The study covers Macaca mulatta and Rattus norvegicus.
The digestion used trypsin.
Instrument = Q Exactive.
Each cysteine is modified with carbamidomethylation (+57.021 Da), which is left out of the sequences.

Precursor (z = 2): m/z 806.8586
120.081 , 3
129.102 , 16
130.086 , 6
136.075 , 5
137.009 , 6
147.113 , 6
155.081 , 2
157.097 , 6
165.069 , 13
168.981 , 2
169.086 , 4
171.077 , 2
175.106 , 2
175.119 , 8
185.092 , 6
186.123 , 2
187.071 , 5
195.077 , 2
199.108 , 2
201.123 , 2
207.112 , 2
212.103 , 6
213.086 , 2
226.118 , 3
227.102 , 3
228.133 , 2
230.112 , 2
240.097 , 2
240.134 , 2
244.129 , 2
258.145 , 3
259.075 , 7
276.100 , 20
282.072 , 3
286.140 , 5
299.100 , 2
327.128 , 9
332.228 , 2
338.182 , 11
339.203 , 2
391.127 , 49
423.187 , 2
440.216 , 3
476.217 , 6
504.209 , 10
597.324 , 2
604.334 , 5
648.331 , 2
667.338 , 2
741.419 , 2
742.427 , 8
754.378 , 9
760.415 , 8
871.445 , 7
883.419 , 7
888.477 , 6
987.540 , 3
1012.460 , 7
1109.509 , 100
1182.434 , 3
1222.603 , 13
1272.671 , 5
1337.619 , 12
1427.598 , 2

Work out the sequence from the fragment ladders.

The precursor appears at m/z 806.8586 with charge 2+; its neutral mass is 1611.703 Da.

Reading the y ions from the C-terminus, with water plus a proton (19.018) as the start:
y1 175.119: +156.101 = R
y2 338.182: +163.063 = Y
y? 667.338: +329.156 = a stretch that the mass alone does not identify
y? 754.378: +87.040 = S
y? 883.419: +129.041 = E
y? 1012.460: +129.041 = E
y? 1109.509: +97.049 = P
y? 1222.603: +113.094 = L/I
y? 1337.619: +115.016 = D
Mass difference, last y ion to MH+: 275.09 = maybe M(+15.99) + Q; order not shown

Reading the b ions from the N-terminus, with a proton (1.007) as the start:
b2 276.100: +275.093 = maybe M(+15.99) + Q; order not shown
b3 391.127: +115.027 = D
b4 504.209: +113.082 = L/I

Partial sequence: [275.093]DLPEES[329.156]YR. Read L as L or I.

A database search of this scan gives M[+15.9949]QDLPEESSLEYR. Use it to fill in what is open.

M[+15.9949]Q accounts for the 275.093 gap (calc. 275.094).
SLE accounts for the 329.156 gap (calc. 329.159).
Its calculated mass is 1611.709 Da, and the precursor gives 1611.703.

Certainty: very high, 99%
Peaks accounted for: imm. Y 136.075; y1 175.119; internal-PE-CO 199.108; internal-SL 201.123; b2-CH4SO 212.103; internal-PE 227.102; b2-NH3 259.075; b2 276.100; b3-CH4SO 327.128; y2 338.182; b3 391.127; b4-CH4SO 440.216; a4 476.217; b4 504.209; y5 667.338; y6 754.378; y7 883.419; y8 1012.460; y9 1109.509; y10 1222.603; y11 1337.619